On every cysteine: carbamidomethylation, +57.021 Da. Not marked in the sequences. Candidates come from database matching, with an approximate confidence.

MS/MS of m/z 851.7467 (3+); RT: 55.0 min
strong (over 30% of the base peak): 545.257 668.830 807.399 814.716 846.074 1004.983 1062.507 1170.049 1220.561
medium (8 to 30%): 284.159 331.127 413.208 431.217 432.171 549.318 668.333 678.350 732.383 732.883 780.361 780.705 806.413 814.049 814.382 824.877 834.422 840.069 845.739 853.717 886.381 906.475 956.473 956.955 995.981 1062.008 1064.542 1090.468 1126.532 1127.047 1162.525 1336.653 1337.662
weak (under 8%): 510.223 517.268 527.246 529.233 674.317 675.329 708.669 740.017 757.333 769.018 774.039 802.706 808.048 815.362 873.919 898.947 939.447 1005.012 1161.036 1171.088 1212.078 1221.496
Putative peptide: ITSENPDEGFKPSSGTVEELNFR, 0.99
Formula: C110H169N29O41
Calculated mass: 2552.2031 Da
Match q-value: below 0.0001
Neutral mass: 2552.218 Da
Labelled peaks: y4 at 549.318, y5 at 678.350, y6 at 807.399, y7 at 906.475, y9 at 1064.542, y12(2+) at 668.333, y13(2+) at 732.383, y15(2+) at 834.422, y16(2+) at 898.947, y17(2+) at 956.473, y18(2+) at 1004.983, y19(2+) at 1062.008, y20(2+) at 1126.532, y21(2+) at 1170.049, y22(2+) at 1220.561, y22(3+) at 814.049, b4 at 431.217, b5 at 545.257, b7 at 757.333, b8 at 886.381, b10 at 1090.468, b17(2+) at 873.919, y18-H2O(2+) at 995.981, y21-H2O(2+) at 1161.036, b3-H2O at 284.159, b4-H2O at 413.208, b5-H2O at 527.246, b16-H2O(2+) at 815.362, precursor-H2O(3+) at 845.739, precursor-NH3(3+) at 846.074, int SEN at 331.127, int TSEN at 432.171, int PDEGFK at 674.317, y12(2+) iso1 at 668.830, y13(2+) iso1 at 732.883, y22(3+) iso1 at 814.382, y22(3+) iso2 at 814.716, y19(2+) iso1 at 1062.507

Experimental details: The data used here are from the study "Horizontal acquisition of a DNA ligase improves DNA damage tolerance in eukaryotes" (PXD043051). Biological source: Adineta vaga. Conditions of this sample: material: whole animal soluble protein extract. Proteins were digested with trypsin. Instrument: timsTOF Pro.